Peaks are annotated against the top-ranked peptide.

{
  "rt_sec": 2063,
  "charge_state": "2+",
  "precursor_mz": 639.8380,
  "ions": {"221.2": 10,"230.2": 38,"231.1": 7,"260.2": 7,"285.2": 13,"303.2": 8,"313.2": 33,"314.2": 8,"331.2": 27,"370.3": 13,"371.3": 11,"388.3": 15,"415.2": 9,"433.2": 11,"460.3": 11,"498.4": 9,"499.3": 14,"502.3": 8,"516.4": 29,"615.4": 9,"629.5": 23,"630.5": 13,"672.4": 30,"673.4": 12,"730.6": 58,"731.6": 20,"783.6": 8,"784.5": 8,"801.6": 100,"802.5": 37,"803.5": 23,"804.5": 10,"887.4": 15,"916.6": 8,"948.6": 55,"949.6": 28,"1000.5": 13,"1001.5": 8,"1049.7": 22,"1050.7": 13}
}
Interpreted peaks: 801.6 y7, 730.6 y6, 948.6 y8, 230.2 b2, 802.5 y7 13C, 313.2 b3-H2O, 516.4 y4, 949.6 y8 13C, 331.2 b3, 629.5 y5, 1049.7 y9, 731.6 y6 13C, 388.3 y3, 499.3 y4-NH3, 370.3 y3-H2O, 1050.7 y9 13C, 460.3 b4-H2O, 498.4 y4-H2O, 783.6 y7-H2O, 303.2 a3, 260.2 y2
Peptide call: DNTFATLQQLK
Assignment confidence: very high, 99%
Other contenders: none
Formula: C56H91N15O19
Theoretical neutral mass: 1277.6616 Da
Matched intensity: 72%
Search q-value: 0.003

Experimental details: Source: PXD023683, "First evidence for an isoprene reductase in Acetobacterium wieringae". Experimental condition: organism: enrichment culture (Acetobacterium wieringae and Comamonas sp.); material: cells; medium: H2/bicarbonate minimal medium; treatment: no isoprene; time: 10 days. For digestion, trypsin was used. Peptides were fragmented with HCD and the spectra were recorded on Orbitrap Fusion Lumos. Low-resolution MS/MS; allow 0.5 m/z on fragment masses.